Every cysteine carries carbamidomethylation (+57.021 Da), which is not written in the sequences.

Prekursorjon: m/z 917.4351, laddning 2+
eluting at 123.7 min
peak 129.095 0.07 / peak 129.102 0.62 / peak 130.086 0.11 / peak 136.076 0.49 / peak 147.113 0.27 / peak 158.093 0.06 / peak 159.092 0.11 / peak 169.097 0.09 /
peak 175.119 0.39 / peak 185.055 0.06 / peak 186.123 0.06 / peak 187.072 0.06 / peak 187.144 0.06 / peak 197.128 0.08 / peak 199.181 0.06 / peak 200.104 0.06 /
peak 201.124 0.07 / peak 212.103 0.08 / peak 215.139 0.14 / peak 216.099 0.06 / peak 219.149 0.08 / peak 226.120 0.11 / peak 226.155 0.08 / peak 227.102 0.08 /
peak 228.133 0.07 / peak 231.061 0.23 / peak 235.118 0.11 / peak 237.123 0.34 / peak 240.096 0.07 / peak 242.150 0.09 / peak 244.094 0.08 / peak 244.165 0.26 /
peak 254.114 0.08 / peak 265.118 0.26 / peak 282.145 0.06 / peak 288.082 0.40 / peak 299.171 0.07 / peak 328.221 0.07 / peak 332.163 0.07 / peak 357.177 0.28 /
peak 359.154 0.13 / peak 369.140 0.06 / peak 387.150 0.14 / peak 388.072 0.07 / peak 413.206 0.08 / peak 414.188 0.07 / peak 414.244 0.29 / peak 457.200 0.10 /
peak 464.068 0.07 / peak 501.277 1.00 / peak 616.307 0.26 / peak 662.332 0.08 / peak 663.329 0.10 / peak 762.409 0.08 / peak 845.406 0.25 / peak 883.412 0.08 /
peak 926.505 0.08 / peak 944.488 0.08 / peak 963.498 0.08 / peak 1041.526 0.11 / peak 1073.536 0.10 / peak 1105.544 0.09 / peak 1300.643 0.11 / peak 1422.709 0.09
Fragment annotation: y1 +R = 175.12 | y4 +PAA = 414.24 | y5 +S = 501.28 | y6 +N[Deamidated] = 616.31 | y8 +TQ = 845.41 | y9 +V = 944.49 | y10 +E = 1073.54 | y12 +VQ = 1300.64 | b2 +DD = 231.06 | b3 +G = 288.08 | b4 +V = 387.15 | y1-NH3 = 158.09 | b4-H2O = 369.14 | a4 = 359.15 | VQE internal = 357.18
Peptide call: DDGVFVQEVTQN[Deamidated]SPAAR [0.99]
PTMs: deamidation on N12; Formula: C77H120N22O30; Precursor mass error: +0.9 ppm; Intensity explained: 40%; Cleavages seen: 11 of 16; From protein: Neuroblast differentiation-associated protein AHNAK (AHNAK, Q09666); Residues: 29-45; Protein's organism: Homo sapiens; Measured neutral mass: 1832.856 Da

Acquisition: This sample is of Homo sapiens origin. Sample details: material: colon mucosa biopsy; clinical group: rheumatoid arthritis, gastrointestinal healthy; method: label-free LC-MS/MS, Q Exactive Plus, positive DDA. Proteolytic enzyme: trypsin. Fragmentation type: HCD.